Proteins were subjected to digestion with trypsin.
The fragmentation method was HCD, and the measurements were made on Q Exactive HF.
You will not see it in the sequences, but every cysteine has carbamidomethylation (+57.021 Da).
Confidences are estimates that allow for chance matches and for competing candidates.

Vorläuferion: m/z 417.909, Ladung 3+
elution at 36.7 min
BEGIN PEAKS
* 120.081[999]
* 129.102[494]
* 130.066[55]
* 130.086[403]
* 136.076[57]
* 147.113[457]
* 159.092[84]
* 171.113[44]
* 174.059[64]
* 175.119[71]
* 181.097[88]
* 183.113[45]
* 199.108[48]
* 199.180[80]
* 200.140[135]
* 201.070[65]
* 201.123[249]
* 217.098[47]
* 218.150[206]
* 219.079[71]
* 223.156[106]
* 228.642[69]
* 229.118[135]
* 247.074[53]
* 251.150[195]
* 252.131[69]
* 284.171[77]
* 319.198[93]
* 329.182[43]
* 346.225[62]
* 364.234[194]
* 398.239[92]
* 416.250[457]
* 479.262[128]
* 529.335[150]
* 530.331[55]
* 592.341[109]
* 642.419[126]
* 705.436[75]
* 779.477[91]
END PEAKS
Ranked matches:
- MDLLHIIPTAK [probable, 90%]
- MDLIHIIPTAK [outside chance, 5%]
Mass alone cannot separate the I and L versions.
Mods: none; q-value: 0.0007; Precursor neutral mass: 1250.705 Da
Ion assignments (best match): 129.10: y1-18, 130.09: y1-17, 147.11: y1, 200.14: y2-18, 201.12: y2-17, 218.15: y2, 219.08: a2, 247.07: b2, 319.20: y3, 364.23: internal LLH, 398.24: y4-18, 416.25: y4, 479.26: internal DLLH, 529.34: y5, 642.42: y6, 779.48: y7